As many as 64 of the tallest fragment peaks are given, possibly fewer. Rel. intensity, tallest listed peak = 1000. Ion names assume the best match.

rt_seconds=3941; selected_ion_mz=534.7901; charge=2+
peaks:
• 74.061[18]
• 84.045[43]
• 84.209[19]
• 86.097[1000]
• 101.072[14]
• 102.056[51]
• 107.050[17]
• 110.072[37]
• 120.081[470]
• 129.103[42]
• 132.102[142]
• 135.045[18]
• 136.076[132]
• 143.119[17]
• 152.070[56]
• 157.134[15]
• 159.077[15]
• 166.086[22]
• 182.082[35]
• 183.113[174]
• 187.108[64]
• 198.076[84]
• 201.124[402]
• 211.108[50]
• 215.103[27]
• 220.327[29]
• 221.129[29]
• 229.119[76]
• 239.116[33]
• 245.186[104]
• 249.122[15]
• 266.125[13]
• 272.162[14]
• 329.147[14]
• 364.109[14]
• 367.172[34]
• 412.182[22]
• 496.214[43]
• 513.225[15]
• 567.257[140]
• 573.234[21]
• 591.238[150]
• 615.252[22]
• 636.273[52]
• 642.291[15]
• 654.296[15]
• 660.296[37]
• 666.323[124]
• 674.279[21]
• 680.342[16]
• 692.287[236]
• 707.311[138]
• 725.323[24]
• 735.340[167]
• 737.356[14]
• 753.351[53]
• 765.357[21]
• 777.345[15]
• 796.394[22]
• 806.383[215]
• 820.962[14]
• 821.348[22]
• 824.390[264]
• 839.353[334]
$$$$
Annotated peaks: 132.102 = y(1), 245.186 = y(2), 239.116 = b(2), 367.172 = b(3), 496.214 = b(4), 567.257 = b(5), 666.323 = b(6), 753.351 = b(7), 824.390 = b(8), 735.340 = b(7)-H2O, 806.383 = b(8)-H2O, 74.061 = a(1), 796.394 = a(8), 159.077 = internal-SA, 187.108 = internal-VS, 266.125 = internal-HQ, 272.162 = internal-SAL, 329.147 = internal-QEA, 84.045 = imm E-H2O, 86.097 = imm L/I, 101.072 = imm Q, 102.056 = imm E, 110.072 = imm H
Candidate sequences:
1) THQEAVSALL [99%]
PTMs: none | Elemental formula: C46H77N13O16 | Share of listed intensity explained: 47% | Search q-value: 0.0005 | Protein: Protein scribble homolog (SCRIB, Q14160) | Residues: 1070-1079 | Measured neutral mass: 1067.566 Da | Stretches of unproven order: T1-H2

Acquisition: Taxonomy: Homo sapiens. Experimental condition: extract: MHC class I immunoprecipitated peptides. Was there a digestion step? No, the peptides were measured without protease treatment. Measurements were performed with orbitrap as the instrument.